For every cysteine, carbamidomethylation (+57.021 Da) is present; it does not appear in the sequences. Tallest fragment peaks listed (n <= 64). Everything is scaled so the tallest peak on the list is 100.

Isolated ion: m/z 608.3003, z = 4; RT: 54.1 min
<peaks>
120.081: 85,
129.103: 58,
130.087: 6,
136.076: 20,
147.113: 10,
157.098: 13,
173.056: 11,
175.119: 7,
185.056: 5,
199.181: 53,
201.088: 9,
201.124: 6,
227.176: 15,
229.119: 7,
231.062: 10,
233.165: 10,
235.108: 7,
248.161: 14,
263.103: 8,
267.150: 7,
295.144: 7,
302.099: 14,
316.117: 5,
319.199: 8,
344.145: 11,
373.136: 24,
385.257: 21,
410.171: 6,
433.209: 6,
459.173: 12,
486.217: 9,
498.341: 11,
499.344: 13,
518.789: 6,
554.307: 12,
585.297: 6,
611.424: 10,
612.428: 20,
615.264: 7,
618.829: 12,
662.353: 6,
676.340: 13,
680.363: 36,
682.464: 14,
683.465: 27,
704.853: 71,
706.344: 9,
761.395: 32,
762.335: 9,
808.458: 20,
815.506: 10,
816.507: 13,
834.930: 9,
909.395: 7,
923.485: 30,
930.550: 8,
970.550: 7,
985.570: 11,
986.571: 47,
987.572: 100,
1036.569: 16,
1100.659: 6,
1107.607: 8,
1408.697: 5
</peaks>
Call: GVDDLDFFIGDEAIDKPTYATK, 99%
Elemental formula: C110H164N24O38
Calculated monoisotopic mass: 2429.1638 Da
Error: +3.4 ppm
Matched intensity: 61%
Bonds covered: 15 of 21
Source protein: Actin-related protein 3B (ACTR3B, Q9P1U1)
Protein positions: 54-75
Protein's organism: Homo sapiens
Neutral mass: 2429.172 Da
Ions assigned: y(1)+ (147.113), y(2)+ (248.161), y(3)+ (319.199), y(6)+ (680.363), y(7)+ (808.458), y(8)+ (923.485), y(9)+ (1036.569), y(9)++ (518.789), y(10)+ (1107.607), y(10)++ (554.307), y(11)++ (618.829), y(12)++ (676.340), y(13)+ (1408.697), y(13)++ (704.853), y(14)++ (761.395), y(15)++ (834.930), b(2)+ (157.098), b(6)+ (615.264), b(7)+ (762.335), b(8)+ (909.395), y(1)-NH3+ (130.087), y(6)-H2O+ (662.353), a(2)+ (129.103), GD internal (173.056), EA internal (201.088), DL-CO internal (201.124), DL internal (229.119), DD internal (231.062), YA internal (235.108), DF internal (263.103), FF-CO internal (267.150), FF internal (295.144), GDE internal (302.099), DEA internal (316.117), DDL internal (344.145), GDEA internal (373.136), DFF internal (410.171), FIGD internal (433.209), DDLD internal (459.173), immonium F (120.081), immonium Y (136.076)

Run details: The sample derives from Homo sapiens. Proteolysis: trypsin. These are HCD spectra.